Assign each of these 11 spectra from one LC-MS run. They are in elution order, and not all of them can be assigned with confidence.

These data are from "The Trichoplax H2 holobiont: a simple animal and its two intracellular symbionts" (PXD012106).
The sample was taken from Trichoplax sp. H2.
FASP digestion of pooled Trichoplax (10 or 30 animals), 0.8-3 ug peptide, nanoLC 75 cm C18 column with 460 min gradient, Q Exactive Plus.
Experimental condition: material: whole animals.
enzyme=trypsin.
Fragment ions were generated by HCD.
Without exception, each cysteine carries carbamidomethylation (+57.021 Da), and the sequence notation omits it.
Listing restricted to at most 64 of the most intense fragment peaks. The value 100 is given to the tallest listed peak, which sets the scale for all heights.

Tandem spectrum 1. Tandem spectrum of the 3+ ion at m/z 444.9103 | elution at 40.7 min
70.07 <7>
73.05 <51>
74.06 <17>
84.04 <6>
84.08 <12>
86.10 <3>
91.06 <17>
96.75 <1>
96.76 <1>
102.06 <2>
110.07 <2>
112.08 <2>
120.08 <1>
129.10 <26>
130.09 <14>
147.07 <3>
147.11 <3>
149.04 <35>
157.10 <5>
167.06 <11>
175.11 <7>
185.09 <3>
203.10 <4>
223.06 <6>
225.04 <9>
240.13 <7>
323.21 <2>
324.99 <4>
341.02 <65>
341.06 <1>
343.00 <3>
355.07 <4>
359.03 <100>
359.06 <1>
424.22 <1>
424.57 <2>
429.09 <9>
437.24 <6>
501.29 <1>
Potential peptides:
  TTEKPPKFQEK, 90%
Precursor mass error: +0.4 ppm | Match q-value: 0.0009 | Protein match: Spectrin beta chain (TRIADDRAFT_32414, B3SAT8) | Location: 325-335 | Measured neutral mass: 1331.709 Da | Residues whose order the peaks leave open: P5-E10
Peak identities:
70.07 <7> P immonium
73.05 <51> none
74.06 <17> y1^2
84.04 <6> E-18 immonium
84.08 <12> K-17 immonium
86.10 <3> none
91.06 <17> none
96.75 <1> none
96.76 <1> none
102.06 <2> E immonium
110.07 <2> none
112.08 <2> none
120.08 <1> F immonium
129.10 <26> y1-18
130.09 <14> y1-17
147.07 <3> none
147.11 <3> y1
149.04 <35> none
157.10 <5> none
167.06 <11> none
175.11 <7> a2
185.09 <3> b2-18
203.10 <4> b2
223.06 <6> none
225.04 <9> none
240.13 <7> none
323.21 <2> none
324.99 <4> none
341.02 <65> none
341.06 <1> none
343.00 <3> none
355.07 <4> none
359.03 <100> none
359.06 <1> none
424.22 <1> none
424.57 <2> none
429.09 <9> none
437.24 <6> y7^2
501.29 <1> y8^2

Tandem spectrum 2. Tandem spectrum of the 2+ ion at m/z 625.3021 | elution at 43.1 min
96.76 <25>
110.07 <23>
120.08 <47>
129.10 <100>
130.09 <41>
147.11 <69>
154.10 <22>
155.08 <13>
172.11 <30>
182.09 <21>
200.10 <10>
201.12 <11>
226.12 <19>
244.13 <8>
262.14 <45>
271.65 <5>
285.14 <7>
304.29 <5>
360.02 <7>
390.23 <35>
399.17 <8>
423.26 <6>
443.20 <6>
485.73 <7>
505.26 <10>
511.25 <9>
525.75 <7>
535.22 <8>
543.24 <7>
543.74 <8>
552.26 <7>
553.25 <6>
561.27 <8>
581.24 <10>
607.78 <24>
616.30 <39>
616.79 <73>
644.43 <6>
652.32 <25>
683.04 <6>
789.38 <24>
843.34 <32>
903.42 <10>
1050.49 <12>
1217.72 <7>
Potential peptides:
  QAFNHFDKDK, 99%
Precursor mass error: +0.7 ppm | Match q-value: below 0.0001 | Protein match: Alpha-actinin (TRIADDRAFT_37811, B3S0V2) | Location: 742-751 | Measured neutral mass: 1248.590 Da | Residues whose order the peaks leave open: none
Peak identities:
96.76 <25> none
110.07 <23> H immonium
120.08 <47> F immonium
129.10 <100> y1-18
130.09 <41> y1-17
147.11 <69> y1
154.10 <22> none
155.08 <13> none
172.11 <30> a2
182.09 <21> b2-18
200.10 <10> b2
201.12 <11> none
226.12 <19> none
244.13 <8> y2-18
262.14 <45> y2
271.65 <5> none
285.14 <7> HF internal
304.29 <5> none
360.02 <7> none
390.23 <35> y3
399.17 <8> none
423.26 <6> none
443.20 <6> b4-18
485.73 <7> b8-18^2
505.26 <10> y4
511.25 <9> none
525.75 <7> y8^2
535.22 <8> none
543.24 <7> b9-18^2
543.74 <8> b9-17^2
552.26 <7> b9^2
553.25 <6> none
561.27 <8> y9^2
581.24 <10> b5-17
607.78 <24> none
616.30 <39> precursor-18^2
616.79 <73> precursor-17^2
644.43 <6> none
652.32 <25> y5
683.04 <6> none
789.38 <24> y6
843.34 <32> b7-17
903.42 <10> y7
1050.49 <12> y8
1217.72 <7> none

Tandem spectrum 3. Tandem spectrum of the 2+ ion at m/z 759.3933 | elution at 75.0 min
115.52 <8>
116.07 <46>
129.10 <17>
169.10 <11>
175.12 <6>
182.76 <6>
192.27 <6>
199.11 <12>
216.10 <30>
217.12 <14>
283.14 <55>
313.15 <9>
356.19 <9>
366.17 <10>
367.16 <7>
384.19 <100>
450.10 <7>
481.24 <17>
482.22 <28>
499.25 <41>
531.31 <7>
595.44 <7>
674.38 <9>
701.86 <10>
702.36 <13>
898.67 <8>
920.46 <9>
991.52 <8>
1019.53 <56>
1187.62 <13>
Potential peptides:
  KTVTTSSTNVPANTP, 90%
Precursor mass error: -0.8 ppm | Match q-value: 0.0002 | Protein match: Inner membrane component domain-containing protein (TRIADDRAFT_60970, B3S9N4) | Location: 299-313 | Measured neutral mass: 1516.772 Da | Residues whose order the peaks leave open: K1-T5, S6-N9, P11-A12
Peak identities:
115.52 <8> none
116.07 <46> y1
129.10 <17> none
169.10 <11> PA internal
175.12 <6> none
182.76 <6> none
192.27 <6> none
199.11 <12> y2-18
216.10 <30> TN internal
217.12 <14> y2
283.14 <55> PAN internal
313.15 <9> y3-18
356.19 <9> none
366.17 <10> none
367.16 <7> none
384.19 <100> y4-18
450.10 <7> none
481.24 <17> y5-18
482.22 <28> y5-17
499.25 <41> y5
531.31 <7> b5
595.44 <7> none
674.38 <9> none
701.86 <10> b14^2
702.36 <13> b14^2 isotope
898.67 <8> none
920.46 <9> b9
991.52 <8> none
1019.53 <56> b10
1187.62 <13> b12

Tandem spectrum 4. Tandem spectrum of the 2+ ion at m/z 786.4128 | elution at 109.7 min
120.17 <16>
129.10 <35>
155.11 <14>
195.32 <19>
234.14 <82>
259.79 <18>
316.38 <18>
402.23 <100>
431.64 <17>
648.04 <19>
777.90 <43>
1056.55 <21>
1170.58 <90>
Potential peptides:
  RPISAESAIMNPASK, 60%
Measured neutral mass: 1570.811 Da
Peak identities:
120.17 <16> none
129.10 <35> y1-18
155.11 <14> none
195.32 <19> none
234.14 <82> y2
259.79 <18> none
316.38 <18> none
402.23 <100> y4
431.64 <17> none
648.04 <19> none
777.90 <43> precursor-17^2
1056.55 <21> b10
1170.58 <90> b11

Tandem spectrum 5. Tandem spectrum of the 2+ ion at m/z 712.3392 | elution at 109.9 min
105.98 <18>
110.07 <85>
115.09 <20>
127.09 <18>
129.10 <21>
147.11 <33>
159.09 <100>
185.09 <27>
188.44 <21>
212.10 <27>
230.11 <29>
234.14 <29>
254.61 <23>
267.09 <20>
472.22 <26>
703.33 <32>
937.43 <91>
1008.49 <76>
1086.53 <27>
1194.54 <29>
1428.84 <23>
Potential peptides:
  QTWASDEGTLTSK, 90%
Precursor mass error: +0.8 ppm | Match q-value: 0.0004 | Protein match: EGF-like domain-containing protein (TRIADDRAFT_52048, B3RLL8) | Location: 519-531 | Measured neutral mass: 1422.664 Da | Residues whose order the peaks leave open: Q1-T2, S5-T11
Peak identities:
105.98 <18> none
110.07 <85> none
115.09 <20> none
127.09 <18> none
129.10 <21> y1-18
147.11 <33> y1
159.09 <100> W immonium
185.09 <27> none
188.44 <21> none
212.10 <27> b2-18
230.11 <29> b2
234.14 <29> y2
254.61 <23> none
267.09 <20> none
472.22 <26> none
703.33 <32> precursor-18^2
937.43 <91> y9
1008.49 <76> y10
1086.53 <27> none
1194.54 <29> y11
1428.84 <23> none

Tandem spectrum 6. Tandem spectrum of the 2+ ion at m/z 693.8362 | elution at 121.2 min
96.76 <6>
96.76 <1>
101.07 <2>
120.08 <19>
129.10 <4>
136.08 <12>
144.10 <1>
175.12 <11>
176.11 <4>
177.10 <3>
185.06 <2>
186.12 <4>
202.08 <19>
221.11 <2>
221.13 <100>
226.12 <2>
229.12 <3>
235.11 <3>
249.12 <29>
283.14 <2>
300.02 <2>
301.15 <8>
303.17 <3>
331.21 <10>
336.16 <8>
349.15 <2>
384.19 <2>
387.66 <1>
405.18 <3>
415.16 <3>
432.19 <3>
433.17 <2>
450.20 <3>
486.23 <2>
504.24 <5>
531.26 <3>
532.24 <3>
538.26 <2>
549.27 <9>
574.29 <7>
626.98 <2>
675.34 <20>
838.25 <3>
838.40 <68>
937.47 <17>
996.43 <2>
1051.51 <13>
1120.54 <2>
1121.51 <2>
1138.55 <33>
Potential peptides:
  TFSNVYTNEGVR, 99%
Precursor mass error: +0.2 ppm | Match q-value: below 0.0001 | Protein match: Solute carrier family 25 member 43 (TRIADDRAFT_36034, B3RW99) | Location: 54-65 | Measured neutral mass: 1385.658 Da | Residues whose order the peaks leave open: T1-F2, N8-E9, G10-V11
Peak identities:
96.76 <6> none
96.76 <1> none
101.07 <2> none
120.08 <19> F immonium
129.10 <4> none
136.08 <12> Y immonium
144.10 <1> none
175.12 <11> y1
176.11 <4> none
177.10 <3> none
185.06 <2> none
186.12 <4> none
202.08 <19> SN internal
221.11 <2> none
221.13 <100> a2
226.12 <2> none
229.12 <3> none
235.11 <3> FS internal
249.12 <29> b2
283.14 <2> SNV-18 internal
300.02 <2> none
301.15 <8> SNV internal
303.17 <3> none
331.21 <10> y3
336.16 <8> b3
349.15 <2> FSN internal
384.19 <2> none
387.66 <1> none
405.18 <3> none
415.16 <3> none
432.19 <3> b4-18
433.17 <2> b4-17
450.20 <3> b4
486.23 <2> none
504.24 <5> none
531.26 <3> b5-18
532.24 <3> b5-17
538.26 <2> none
549.27 <9> b5
574.29 <7> y5
626.98 <2> none
675.34 <20> y6
838.25 <3> none
838.40 <68> y7
937.47 <17> y8
996.43 <2> none
1051.51 <13> y9
1120.54 <2> y10-18
1121.51 <2> y10-17
1138.55 <33> y10

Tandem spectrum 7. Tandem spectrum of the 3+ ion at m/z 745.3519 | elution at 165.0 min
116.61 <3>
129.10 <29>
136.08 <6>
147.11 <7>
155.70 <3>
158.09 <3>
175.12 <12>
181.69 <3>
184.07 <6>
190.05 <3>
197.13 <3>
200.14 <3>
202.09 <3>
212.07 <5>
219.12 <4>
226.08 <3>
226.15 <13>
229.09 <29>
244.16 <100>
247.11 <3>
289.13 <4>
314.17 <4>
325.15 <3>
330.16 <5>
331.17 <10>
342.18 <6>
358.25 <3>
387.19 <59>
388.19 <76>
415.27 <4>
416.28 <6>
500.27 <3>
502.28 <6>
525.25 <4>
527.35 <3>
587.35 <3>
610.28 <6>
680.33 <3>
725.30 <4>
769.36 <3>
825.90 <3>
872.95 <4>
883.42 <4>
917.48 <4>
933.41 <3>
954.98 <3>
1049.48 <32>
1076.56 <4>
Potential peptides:
  NNLQNLEACKPQVDQFCR, 90%
Precursor mass error: -1.3 ppm | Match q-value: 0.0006 | Protein match: Uncharacterized protein (TRIADDRAFT_55865, B3RW29) | Location: 45-62 | Measured neutral mass: 2233.034 Da | Residues whose order the peaks leave open: Q4-N5, L6-K10, P11-V13, Q15-C17
Peak identities:
116.61 <3> none
129.10 <29> none
136.08 <6> none
147.11 <7> none
155.70 <3> none
158.09 <3> y1-17
175.12 <12> y1
181.69 <3> none
184.07 <6> none
190.05 <3> none
197.13 <3> none
200.14 <3> none
202.09 <3> none
212.07 <5> b2-17
219.12 <4> none
226.08 <3> none
226.15 <13> none
229.09 <29> b2
244.16 <100> none
247.11 <3> none
289.13 <4> none
314.17 <4> LEA internal
325.15 <3> b3-17
330.16 <5> none
331.17 <10> none
342.18 <6> b3
358.25 <3> none
387.19 <59> none
388.19 <76> none
415.27 <4> none
416.28 <6> none
500.27 <3> none
502.28 <6> none
525.25 <4> y8^2
527.35 <3> none
587.35 <3> none
610.28 <6> y4
680.33 <3> b6-17
725.30 <4> y5
769.36 <3> none
825.90 <3> y13^2
872.95 <4> none
883.42 <4> none
917.48 <4> none
933.41 <3> none
954.98 <3> none
1049.48 <32> y8
1076.56 <4> none

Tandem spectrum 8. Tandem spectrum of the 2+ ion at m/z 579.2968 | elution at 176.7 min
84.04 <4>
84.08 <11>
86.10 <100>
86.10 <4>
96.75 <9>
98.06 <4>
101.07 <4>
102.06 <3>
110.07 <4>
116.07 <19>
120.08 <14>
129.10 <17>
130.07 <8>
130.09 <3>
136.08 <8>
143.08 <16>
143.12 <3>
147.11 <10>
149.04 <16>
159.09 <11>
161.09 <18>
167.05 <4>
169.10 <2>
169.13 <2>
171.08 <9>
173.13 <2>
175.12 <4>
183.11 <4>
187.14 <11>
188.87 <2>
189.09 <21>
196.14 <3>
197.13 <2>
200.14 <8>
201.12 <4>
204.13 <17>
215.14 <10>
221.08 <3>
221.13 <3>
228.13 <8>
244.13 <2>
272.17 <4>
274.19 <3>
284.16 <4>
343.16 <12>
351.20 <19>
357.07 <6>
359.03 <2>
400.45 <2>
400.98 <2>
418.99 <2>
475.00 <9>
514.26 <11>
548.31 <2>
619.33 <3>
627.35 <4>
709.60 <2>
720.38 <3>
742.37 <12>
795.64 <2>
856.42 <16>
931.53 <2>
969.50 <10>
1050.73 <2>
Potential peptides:
  STLNDIYFGK, 99%
Precursor mass error: +2.3 ppm | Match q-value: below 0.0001 | Protein match: F-actin-capping protein subunit beta (TRIADDRAFT_64014, B3RZI5) | Location: 243-252 | Measured neutral mass: 1156.579 Da | Residues whose order the peaks leave open: S1-T2
Peak identities:
84.04 <4> none
84.08 <11> K-17 immonium
86.10 <100> L/I immonium
86.10 <4> none
96.75 <9> none
98.06 <4> none
101.07 <4> none
102.06 <3> none
110.07 <4> none
116.07 <19> none
120.08 <14> F immonium
129.10 <17> y1-18
130.07 <8> none
130.09 <3> y1-17
136.08 <8> Y immonium
143.08 <16> none
143.12 <3> none
147.11 <10> y1
149.04 <16> none
159.09 <11> none
161.09 <18> a2
167.05 <4> none
169.10 <2> none
169.13 <2> none
171.08 <9> b2-18
173.13 <2> none
175.12 <4> none
183.11 <4> none
187.14 <11> TL-28 internal
188.87 <2> none
189.09 <21> b2
196.14 <3> none
197.13 <2> TL-18 internal
200.14 <8> LN-28 internal
201.12 <4> none
204.13 <17> y2
215.14 <10> TL internal
221.08 <3> none
221.13 <3> none
228.13 <8> LN internal
244.13 <2> none
272.17 <4> none
274.19 <3> none
284.16 <4> b3-18
343.16 <12> LND internal
351.20 <19> y3
357.07 <6> none
359.03 <2> none
400.45 <2> none
400.98 <2> none
418.99 <2> none
475.00 <9> none
514.26 <11> y4
548.31 <2> none
619.33 <3> none
627.35 <4> y5
709.60 <2> none
720.38 <3> none
742.37 <12> y6
795.64 <2> none
856.42 <16> y7
931.53 <2> none
969.50 <10> y8
1050.73 <2> none

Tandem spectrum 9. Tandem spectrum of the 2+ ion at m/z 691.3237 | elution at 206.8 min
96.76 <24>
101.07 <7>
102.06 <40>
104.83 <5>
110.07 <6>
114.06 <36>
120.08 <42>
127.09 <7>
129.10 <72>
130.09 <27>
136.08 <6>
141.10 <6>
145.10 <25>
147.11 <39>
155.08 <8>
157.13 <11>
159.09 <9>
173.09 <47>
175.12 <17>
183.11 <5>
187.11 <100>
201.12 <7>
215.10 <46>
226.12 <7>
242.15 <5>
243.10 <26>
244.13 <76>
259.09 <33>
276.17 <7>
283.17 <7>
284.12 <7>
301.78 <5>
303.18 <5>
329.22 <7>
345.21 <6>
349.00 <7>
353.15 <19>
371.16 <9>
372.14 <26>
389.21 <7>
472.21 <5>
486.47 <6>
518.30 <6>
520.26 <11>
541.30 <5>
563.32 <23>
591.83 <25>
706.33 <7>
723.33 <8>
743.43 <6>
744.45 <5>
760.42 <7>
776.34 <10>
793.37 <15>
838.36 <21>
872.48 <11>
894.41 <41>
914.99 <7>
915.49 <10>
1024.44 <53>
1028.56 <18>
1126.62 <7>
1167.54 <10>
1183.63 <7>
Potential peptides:
  DVSSVTSWMQNK, 99%
Precursor mass error: -1.1 ppm | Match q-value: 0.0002 | Protein match: Aminopeptidase (TRIADDRAFT_22803, B3RRX5) | Location: 864-875 | Measured neutral mass: 1380.633 Da | Residues whose order the peaks leave open: D1-V2, S3-V5, Q10-N11
Peak identities:
96.76 <24> none
101.07 <7> Q immonium
102.06 <40> none
104.83 <5> none
110.07 <6> none
114.06 <36> none
120.08 <42> none
127.09 <7> none
129.10 <72> y1-18
130.09 <27> y1-17
136.08 <6> none
141.10 <6> none
145.10 <25> none
147.11 <39> y1
155.08 <8> none
157.13 <11> none
159.09 <9> W immonium
173.09 <47> none
175.12 <17> none
183.11 <5> none
187.11 <100> a2
201.12 <7> none
215.10 <46> b2
226.12 <7> none
242.15 <5> none
243.10 <26> none
244.13 <76> y2-17
259.09 <33> none
276.17 <7> none
283.17 <7> none
284.12 <7> b3-18
301.78 <5> none
303.18 <5> none
329.22 <7> none
345.21 <6> none
349.00 <7> none
353.15 <19> none
371.16 <9> b4-18
372.14 <26> none
389.21 <7> y3
472.21 <5> none
486.47 <6> none
518.30 <6> none
520.26 <11> y4
541.30 <5> none
563.32 <23> none
591.83 <25> none
706.33 <7> y5
723.33 <8> none
743.43 <6> none
744.45 <5> none
760.42 <7> none
776.34 <10> y6-17
793.37 <15> y6
838.36 <21> none
872.48 <11> none
894.41 <41> y7
914.99 <7> none
915.49 <10> none
1024.44 <53> none
1028.56 <18> none
1126.62 <7> none
1167.54 <10> y10
1183.63 <7> none

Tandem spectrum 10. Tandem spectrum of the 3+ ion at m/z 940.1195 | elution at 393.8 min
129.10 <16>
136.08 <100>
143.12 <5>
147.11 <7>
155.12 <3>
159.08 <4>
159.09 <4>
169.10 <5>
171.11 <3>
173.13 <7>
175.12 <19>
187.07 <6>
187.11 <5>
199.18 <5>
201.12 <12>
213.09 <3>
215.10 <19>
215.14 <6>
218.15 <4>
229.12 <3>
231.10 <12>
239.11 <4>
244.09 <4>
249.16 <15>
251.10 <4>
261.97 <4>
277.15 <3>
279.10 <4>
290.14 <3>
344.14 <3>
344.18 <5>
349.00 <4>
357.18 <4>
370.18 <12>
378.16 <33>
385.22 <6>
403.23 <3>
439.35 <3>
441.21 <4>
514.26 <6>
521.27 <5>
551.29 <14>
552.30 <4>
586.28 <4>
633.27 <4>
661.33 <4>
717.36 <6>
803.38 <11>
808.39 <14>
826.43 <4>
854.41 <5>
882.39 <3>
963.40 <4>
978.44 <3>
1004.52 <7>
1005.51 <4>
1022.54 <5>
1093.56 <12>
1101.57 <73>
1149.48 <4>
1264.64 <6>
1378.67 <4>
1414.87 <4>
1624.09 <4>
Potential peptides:
  VDYITEIASADDFNYPPVFFEHTK, 90%
Precursor mass error: +6.8 ppm | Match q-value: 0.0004 | Protein match: Guanine nucleotide-binding protein G(s) subunit alpha (TRIADDRAFT_35829, B3RVD7) | Location: 108-131 | Measured neutral mass: 2817.337 Da | Residues whose order the peaks leave open: V1-D2, I4-F13, P17-V18, H22-T23
Peak identities:
129.10 <16> y1-18
136.08 <100> Y immonium
143.12 <5> none
147.11 <7> y1
155.12 <3> none
159.08 <4> AS internal
159.09 <4> none
169.10 <5> none
171.11 <3> none
173.13 <7> none
175.12 <19> none
187.07 <6> AD internal
187.11 <5> a2
199.18 <5> none
201.12 <12> none
213.09 <3> TE-18 internal
215.10 <19> b2
215.14 <6> IT internal
218.15 <4> none
229.12 <3> none
231.10 <12> TE internal
239.11 <4> HT internal
244.09 <4> none
249.16 <15> YI-28 internal
251.10 <4> DY-28 internal
261.97 <4> none
277.15 <3> YI internal
279.10 <4> DY internal
290.14 <3> none
344.14 <3> none
344.18 <5> ITE internal
349.00 <4> none
357.18 <4> none
370.18 <12> none
378.16 <33> b3
385.22 <6> y3
403.23 <3> none
439.35 <3> none
441.21 <4> none
514.26 <6> y4
521.27 <5> none
551.29 <14> y9^2
552.30 <4> none
586.28 <4> none
633.27 <4> none
661.33 <4> y5
717.36 <6> PPVFFE internal
803.38 <11> none
808.39 <14> y6
826.43 <4> none
854.41 <5> none
882.39 <3> none
963.40 <4> none
978.44 <3> none
1004.52 <7> y8
1005.51 <4> none
1022.54 <5> none
1093.56 <12> none
1101.57 <73> y9
1149.48 <4> none
1264.64 <6> y10
1378.67 <4> y11
1414.87 <4> none
1624.09 <4> none

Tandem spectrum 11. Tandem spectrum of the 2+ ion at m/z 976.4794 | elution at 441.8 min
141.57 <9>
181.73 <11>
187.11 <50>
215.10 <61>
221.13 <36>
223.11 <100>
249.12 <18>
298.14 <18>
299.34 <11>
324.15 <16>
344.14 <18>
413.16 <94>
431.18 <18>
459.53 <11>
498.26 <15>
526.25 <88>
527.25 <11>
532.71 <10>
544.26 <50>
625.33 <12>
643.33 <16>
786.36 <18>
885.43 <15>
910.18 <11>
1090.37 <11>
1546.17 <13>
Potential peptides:
  DVESIVEQLNSDVLSTFG, 90%
Precursor mass error: +1.0 ppm | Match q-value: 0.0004 | Measured neutral mass: 1950.944 Da | Residues whose order the peaks leave open: D1-V2, E7-S15, F17-G18
Peak identities:
141.57 <9> none
181.73 <11> none
187.11 <50> a2
215.10 <61> b2
221.13 <36> TF-28 internal
223.11 <100> y2
249.12 <18> TF internal
298.14 <18> none
299.34 <11> none
324.15 <16> y3
344.14 <18> b3
413.16 <94> b4-18
431.18 <18> b4
459.53 <11> none
498.26 <15> none
526.25 <88> b5-18
527.25 <11> none
532.71 <10> none
544.26 <50> b5
625.33 <12> none
643.33 <16> b6
786.36 <18> none
885.43 <15> none
910.18 <11> none
1090.37 <11> none
1546.17 <13> none